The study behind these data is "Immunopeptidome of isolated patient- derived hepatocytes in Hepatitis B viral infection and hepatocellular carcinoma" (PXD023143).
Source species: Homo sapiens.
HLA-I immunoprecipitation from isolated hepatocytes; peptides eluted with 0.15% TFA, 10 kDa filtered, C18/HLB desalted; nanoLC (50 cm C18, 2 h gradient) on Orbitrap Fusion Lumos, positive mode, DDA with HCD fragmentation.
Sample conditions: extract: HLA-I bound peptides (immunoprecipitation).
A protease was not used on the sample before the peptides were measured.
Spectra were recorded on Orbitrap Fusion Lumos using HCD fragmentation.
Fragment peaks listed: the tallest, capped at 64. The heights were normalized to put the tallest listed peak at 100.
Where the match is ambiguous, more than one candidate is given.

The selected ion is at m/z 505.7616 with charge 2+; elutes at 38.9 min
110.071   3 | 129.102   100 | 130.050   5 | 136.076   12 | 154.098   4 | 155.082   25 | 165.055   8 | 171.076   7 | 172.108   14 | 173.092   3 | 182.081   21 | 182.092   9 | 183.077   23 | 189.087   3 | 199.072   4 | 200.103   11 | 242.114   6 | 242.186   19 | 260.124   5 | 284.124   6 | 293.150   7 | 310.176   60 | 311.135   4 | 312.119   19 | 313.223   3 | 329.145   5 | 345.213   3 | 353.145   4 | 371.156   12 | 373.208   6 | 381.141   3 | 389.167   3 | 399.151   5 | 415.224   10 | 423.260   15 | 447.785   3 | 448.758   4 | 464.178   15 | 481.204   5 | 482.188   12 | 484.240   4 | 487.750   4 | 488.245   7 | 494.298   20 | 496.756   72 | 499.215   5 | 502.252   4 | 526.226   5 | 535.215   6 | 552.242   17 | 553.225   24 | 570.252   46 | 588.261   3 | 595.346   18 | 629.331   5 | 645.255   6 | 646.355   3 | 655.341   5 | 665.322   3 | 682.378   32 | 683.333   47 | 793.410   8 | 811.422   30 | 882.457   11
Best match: QAESTALKY [near certain]
Error: +0.6 ppm; Explained intensity: 68%; Bonds covered: 8 of 8; Taxon: Homo sapiens; Precursor neutral mass: 1009.509 Da
Ions assigned:
110.071   3 [?] | 129.102   100 [?] | 130.050   5 [?] | 136.076   12 [imm(Y)] | 154.098   4 [?] | 155.082   25 [int TA-H2O] | 165.055   8 [?] | 171.076   7 [int ST-H2O] | 172.108   14 [a2+] | 173.092   3 [int TA] | 182.081   21 [y1+] | 182.092   9 [b2-H2O+] | 183.077   23 [b2-NH3+] | 189.087   3 [int ST] | 199.072   4 [?] | 200.103   11 [b2+] | 242.114   6 [int STA-H2O] | 242.186   19 [int LK] | 260.124   5 [int STA] | 284.124   6 [?] | 293.150   7 [y2-NH3+] | 310.176   60 [y2+] | 311.135   4 [b3-H2O+] | 312.119   19 [b3-NH3+] | 313.223   3 [int ALK] | 329.145   5 [b3+] | 345.213   3 [?] | 353.145   4 [?] | 371.156   12 [?] | 373.208   6 [int STAL] | 381.141   3 [?] | 389.167   3 [int AEST] | 399.151   5 [b4-NH3+] | 415.224   10 [b8++] | 423.260   15 [y3+] | 447.785   3 [?] | 448.758   4 [?] | 464.178   15 [?] | 481.204   5 [?] | 482.188   12 [?] | 484.240   4 [?] | 487.750   4 [?] | 488.245   7 [?] | 494.298   20 [y4+] | 496.756   72 [parent-H2O++] | 499.215   5 [b5-H2O+] | 502.252   4 [?] | 526.226   5 [?] | 535.215   6 [?] | 552.242   17 [?] | 553.225   24 [?] | 570.252   46 [b6-H2O+] | 588.261   3 [b6+] | 595.346   18 [y5+] | 629.331   5 [?] | 645.255   6 [?] | 646.355   3 [?] | 655.341   5 [?] | 665.322   3 [?] | 682.378   32 [y6+] | 683.333   47 [b7-H2O+] | 793.410   8 [y7-H2O+] | 811.422   30 [y7+] | 882.457   11 [y8+]